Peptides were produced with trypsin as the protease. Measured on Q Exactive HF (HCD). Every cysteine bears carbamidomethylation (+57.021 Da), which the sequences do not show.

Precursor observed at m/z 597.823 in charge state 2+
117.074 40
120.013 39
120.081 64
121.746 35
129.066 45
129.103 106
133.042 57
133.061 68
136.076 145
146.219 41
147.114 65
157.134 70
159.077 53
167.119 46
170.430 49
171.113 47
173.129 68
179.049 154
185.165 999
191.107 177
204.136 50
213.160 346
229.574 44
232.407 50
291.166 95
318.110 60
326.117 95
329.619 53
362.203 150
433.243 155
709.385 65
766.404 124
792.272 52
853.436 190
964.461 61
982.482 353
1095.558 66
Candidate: VIESGLYAASGK, probability 0.99
Modified residues: none
Chemical formula: C53H87N13O18
Calculated monoisotopic mass: 1193.6292 Da
Explained intensity: 70%
Bonds covered: 10 of 11
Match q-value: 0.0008
Explained peaks: 147.11 is y1; 204.14 is y2; 291.17 is y3; 362.20 is y4; 433.24 is y5; 709.39 is y7; 766.40 is y8; 853.44 is y9; 982.48 is y10; 1095.56 is y11; 213.16 is b2; 129.10 is y1-H2O; 964.46 is y10-H2O; 185.17 is a2; 159.08 is AS internal; 171.11 is GL internal; 136.08 is immonium Y